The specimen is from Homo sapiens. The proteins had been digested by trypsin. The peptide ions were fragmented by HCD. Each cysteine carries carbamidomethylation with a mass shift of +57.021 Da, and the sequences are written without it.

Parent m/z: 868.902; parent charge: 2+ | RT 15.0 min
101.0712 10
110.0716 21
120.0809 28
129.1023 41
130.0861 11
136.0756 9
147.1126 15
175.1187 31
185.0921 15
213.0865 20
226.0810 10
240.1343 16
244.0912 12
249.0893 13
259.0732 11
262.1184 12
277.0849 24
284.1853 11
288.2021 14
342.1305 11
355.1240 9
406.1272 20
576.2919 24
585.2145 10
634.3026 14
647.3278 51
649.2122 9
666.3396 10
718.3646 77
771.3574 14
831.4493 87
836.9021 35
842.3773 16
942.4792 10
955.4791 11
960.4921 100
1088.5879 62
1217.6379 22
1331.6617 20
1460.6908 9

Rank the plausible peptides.
M[Oxidation]EENEKELAACQLR
Estimated confidence: confident

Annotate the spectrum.
960.4921 y8, 831.4493 y7, 718.3646 y6, 1088.5879 y9, 647.3278 y5, 836.9021 prec-CH4SO++, 175.1187 y1, 277.0849 b2, 576.2919 y4, 1217.6379 y10, 213.0865 b2-CH4SO, 1331.6617 y11, 406.1272 b3, 288.2021 y2, 249.0893 a2, 244.0912 int. EN, 259.0732 b2-H2O, 342.1305 b3-CH4SO, 101.0712 immonium Q, 226.0810 int. EN-H2O, 666.3396 y11++, 942.4792 y8-H2O, 585.2145 b5-CH4SO, 649.2122 b5

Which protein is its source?
Kinesin-1 heavy chain (KIF5B, P33176), residues 622 to 635.